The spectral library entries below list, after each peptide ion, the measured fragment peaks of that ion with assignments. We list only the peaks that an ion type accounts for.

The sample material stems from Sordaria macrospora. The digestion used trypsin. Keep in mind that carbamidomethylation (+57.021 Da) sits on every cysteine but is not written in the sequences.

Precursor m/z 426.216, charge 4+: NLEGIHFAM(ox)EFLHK
-----
129.102 [323] = y1-18
130.086 [265] = y1-17
147.113 [309] = y1
200.139 [1000] = a2
211.107 [232] = b2-17
266.161 [407] = y2-18
272.665 [183] = y4^2
284.171 [719] = y2
392.529 [198] = y9^3
397.257 [592] = y3
449.229 [215] = y11^3
544.328 [463] = y4
588.288 [301] = y9^2
655.352 [259] = y5-18
673.359 [547] = y5
820.399 [191] = y6
1281.673 [314] = y11-64
1456.703 [634] = y12-18
-----
Chance of being right: 0.99

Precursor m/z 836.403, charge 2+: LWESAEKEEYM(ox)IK
-----
129.102 [313] = y1-18
130.087 [162] = y1-17
147.113 [315] = y1
159.091 [248] = Imm-W
260.198 [198] = y2
272.176 [779] = a2
300.171 [1000] = b2
316.128 [151] = WE internal
407.234 [144] = y3
429.213 [193] = b3
570.293 [214] = y4
699.335 [138] = y5
764.381 [179] = y6-64
827.893 [198] = precursor-17^2
828.379 [336] = y6
892.482 [159] = y7-64
956.474 [322] = y7
1085.510 [235] = y8
1092.554 [135] = y9-64
1102.504 [157] = b9
1156.557 [167] = y9
1243.582 [294] = y10
1244.585 [391] = y10 isotope
1308.630 [320] = y11-64
1309.633 [409] = y11-64 isotope
1372.621 [195] = y11
-----
Chance of being right: 0.99